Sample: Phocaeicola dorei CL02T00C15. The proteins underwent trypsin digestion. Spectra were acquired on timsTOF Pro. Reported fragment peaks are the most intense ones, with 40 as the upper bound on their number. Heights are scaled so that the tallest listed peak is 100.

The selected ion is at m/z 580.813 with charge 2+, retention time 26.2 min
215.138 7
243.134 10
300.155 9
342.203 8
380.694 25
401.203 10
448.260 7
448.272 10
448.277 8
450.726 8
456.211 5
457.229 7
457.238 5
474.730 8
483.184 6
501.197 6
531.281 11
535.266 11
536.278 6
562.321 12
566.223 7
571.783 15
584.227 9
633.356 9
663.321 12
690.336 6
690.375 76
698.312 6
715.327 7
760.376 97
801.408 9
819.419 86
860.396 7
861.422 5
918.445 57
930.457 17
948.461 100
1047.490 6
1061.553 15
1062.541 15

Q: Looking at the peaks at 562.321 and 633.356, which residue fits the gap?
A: For a gap of 71.035, the match is alanine (A), with residue mass 71.037.

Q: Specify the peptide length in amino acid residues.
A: Number of residues: 11.

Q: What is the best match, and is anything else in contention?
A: {"VLEEGANTLSK": "firm"}

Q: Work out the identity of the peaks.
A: 215.138 = int(TL), 243.134 = int(LE), 342.203 = b3, 401.203 = y8-H2O^2, 448.277 = y4, 474.730 = y9^2, 531.281 = y10^2, 562.321 = y5, 633.356 = y6, 690.375 = y7, 801.408 = y8-H2O, 819.419 = y8, 930.457 = y9-H2O, 948.461 = y9, 1061.553 = y10

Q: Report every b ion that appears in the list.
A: b3.

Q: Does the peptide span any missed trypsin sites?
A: No, none.